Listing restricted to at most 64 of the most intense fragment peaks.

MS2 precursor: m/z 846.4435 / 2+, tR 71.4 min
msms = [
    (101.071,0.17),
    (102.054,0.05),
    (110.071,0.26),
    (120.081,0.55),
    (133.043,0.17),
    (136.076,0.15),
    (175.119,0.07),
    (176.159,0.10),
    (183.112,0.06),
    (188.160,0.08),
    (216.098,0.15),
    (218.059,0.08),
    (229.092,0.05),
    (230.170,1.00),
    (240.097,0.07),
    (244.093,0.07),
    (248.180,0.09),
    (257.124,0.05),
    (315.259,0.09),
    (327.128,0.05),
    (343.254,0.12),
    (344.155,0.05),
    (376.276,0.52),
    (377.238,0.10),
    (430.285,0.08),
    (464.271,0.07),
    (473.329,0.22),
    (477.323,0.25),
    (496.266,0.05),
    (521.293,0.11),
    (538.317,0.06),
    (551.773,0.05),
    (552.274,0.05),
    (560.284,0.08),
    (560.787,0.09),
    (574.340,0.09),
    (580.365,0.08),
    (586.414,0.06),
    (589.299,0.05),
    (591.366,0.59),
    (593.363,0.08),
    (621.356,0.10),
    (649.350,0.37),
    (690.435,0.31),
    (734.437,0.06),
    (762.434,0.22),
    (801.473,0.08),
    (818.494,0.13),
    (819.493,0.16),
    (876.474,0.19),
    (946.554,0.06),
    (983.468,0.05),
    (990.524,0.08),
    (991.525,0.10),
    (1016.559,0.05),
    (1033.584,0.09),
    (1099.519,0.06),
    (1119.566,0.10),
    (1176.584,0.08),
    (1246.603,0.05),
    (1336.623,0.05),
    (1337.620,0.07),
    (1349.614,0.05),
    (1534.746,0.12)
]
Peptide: (tmt)-LSYTC(cam)EEGFK(tmt)
Conf.: confident
Modifications: a TMT 6/10/11-plex tag on the N-terminus, carbamidomethylation on C5 and a TMT 6/10/11-plex tag on K10; Formula: C70[13C]8H120N14[15N]2O23S; Calculated mass: 1690.8642 Da; Precursor error: +4.9 ppm; Explained intensity: 34%; From protein: LOC790886 protein (LOC790886, A6QPD4); Residues: 181-190; Taxon: Bos taurus; Neutral mass: 1690.872 Da
Identified fragments: 376.28 y1+ +K(tmt); 580.37 y3+ +GF; 1099.52 y7+; 1349.61 y9+ +SY; 343.25 b1+ +(tmt)-L; 430.29 b2+ +S; 983.47 b6+; 315.26 a1+; 102.05 immonium E; 120.08 immonium F; 133.04 immonium C(cam); 136.08 immonium Y; 230.17 intact tag

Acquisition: Organism of origin: Bos taurus. The study asked whether the serum proteome of dairy cows reveals biomarkers of retained placenta. Serum collected 12-24 h after calving from 9 cows with retained placenta and 6 with physiologic puerperium was compared by TMT-labelled LC-MS/MS, with each run holding five samples plus a pooled internal standard. Sample conditions: material: serum; time: 12-24 h after calving; mixed groups: retained placenta and physiologic puerperium samples plus pooled internal standard. Proteins were subjected to digestion with trypsin. Acquired on Q Exactive.